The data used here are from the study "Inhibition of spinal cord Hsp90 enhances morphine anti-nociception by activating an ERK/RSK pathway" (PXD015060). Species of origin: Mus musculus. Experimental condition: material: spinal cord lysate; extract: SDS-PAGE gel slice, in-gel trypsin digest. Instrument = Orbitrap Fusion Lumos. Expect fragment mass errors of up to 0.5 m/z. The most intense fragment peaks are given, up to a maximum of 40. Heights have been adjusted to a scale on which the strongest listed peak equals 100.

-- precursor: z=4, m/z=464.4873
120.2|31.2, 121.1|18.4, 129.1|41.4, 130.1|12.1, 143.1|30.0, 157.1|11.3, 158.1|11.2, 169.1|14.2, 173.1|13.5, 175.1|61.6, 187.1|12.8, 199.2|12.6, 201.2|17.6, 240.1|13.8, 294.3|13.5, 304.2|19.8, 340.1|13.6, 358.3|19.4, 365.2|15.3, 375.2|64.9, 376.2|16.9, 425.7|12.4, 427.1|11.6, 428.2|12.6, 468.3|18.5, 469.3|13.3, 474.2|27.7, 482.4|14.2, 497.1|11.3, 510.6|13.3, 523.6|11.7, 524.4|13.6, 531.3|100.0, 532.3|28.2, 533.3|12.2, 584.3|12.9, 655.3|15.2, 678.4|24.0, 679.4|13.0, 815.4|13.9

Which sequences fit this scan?
M[+15.9949]KKEDDSLTIFGVAER, 99%

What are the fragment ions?
175.1 y1
304.2 y2
375.2 y3
474.2 y4
531.3 y5
678.4 y6
425.7 b7++
482.4 b8++
157.1 y1-H2O
120.2 immonium F
532.3 y5 13C
679.4 y6 13C

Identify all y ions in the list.
y1, y2, y3, y4, y5 and y6.

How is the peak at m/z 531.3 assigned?
The peak at m/z 531.3 is y5: the last 5 residues (GVAER), charge 1+.